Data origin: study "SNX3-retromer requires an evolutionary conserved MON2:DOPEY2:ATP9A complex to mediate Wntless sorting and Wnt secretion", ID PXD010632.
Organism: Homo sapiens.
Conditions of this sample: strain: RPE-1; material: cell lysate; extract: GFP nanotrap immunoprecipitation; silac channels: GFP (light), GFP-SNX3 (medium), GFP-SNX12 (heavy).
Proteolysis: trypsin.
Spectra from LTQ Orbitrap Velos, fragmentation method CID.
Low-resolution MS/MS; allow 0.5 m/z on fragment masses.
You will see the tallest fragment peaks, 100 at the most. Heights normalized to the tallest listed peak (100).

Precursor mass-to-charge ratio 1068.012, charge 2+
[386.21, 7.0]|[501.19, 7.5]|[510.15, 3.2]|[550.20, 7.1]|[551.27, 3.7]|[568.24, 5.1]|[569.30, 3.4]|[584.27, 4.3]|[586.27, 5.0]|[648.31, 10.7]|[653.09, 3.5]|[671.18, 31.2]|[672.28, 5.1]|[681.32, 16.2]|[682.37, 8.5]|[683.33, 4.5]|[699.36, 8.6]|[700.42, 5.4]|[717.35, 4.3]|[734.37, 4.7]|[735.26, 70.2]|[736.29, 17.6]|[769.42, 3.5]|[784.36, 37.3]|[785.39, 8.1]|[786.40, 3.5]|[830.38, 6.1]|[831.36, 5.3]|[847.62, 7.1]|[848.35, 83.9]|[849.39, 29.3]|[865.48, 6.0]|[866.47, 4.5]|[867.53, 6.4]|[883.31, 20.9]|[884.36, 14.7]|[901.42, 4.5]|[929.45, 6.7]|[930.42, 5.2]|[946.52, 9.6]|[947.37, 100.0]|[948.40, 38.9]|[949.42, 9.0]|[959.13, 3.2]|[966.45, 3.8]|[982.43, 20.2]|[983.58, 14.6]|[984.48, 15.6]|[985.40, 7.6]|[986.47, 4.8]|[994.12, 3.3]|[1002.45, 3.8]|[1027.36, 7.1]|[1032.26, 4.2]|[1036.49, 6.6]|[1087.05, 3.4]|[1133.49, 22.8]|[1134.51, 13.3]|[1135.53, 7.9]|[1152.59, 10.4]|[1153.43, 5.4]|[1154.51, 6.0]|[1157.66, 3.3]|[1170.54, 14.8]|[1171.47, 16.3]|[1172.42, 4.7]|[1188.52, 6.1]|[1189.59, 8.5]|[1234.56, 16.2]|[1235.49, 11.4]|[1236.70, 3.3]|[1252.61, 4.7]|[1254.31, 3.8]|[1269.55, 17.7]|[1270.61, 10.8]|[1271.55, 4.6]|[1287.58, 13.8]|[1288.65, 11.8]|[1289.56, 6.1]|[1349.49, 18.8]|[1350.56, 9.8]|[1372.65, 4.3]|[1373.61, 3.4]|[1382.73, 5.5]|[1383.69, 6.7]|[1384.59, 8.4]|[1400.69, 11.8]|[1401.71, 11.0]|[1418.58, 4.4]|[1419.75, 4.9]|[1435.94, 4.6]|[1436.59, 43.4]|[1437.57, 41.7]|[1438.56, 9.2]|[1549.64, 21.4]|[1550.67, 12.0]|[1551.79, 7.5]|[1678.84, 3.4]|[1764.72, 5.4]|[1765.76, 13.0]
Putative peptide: ELQSQISDTSVVLSM(ox)DNSR(+10)
Est. probability: 99%
Mods: oxidation on M15 and a heavy SILAC label on R19; Chemical formula: C79[13C]6H145N21[15N]4O36S; Share of listed intensity explained: 66%; Bond coverage: 12 of 18; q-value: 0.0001; Observed mass: 2134.009 Da; Order not shown by the fragments: E1-Q3, S4-Q5, S10-V11, N17-R19
Fragment annotation:
386.21 y3
501.19 y4
568.24 b5-18
586.27 b5
648.31 y5
681.32 b6-18
699.36 b6
735.26 y6
736.29 y6+i
769.42 b7-17
848.35 y7
849.39 y7+i
883.31 b8-18
901.42 b8
929.45 y8-18
947.37 y8
948.40 y8+i
984.48 b9-18
1002.45 b9
1133.49 y10
1134.51 y10+i
1170.54 b11-18
1171.47 b11-17
1172.42 b11-17+i
1188.52 b11
1234.56 y11
1235.49 y11+i
1269.55 b12-18
1287.58 b12
1288.65 b12+i
1349.49 y12
1350.56 y12+i
1372.65 a13
1382.73 b13-18
1383.69 b13-17
1400.69 b13
1401.71 b13+i
1418.58 y13-18
1436.59 y13
1437.57 y13+i
1549.64 y14
1550.67 y14+i
1764.72 y16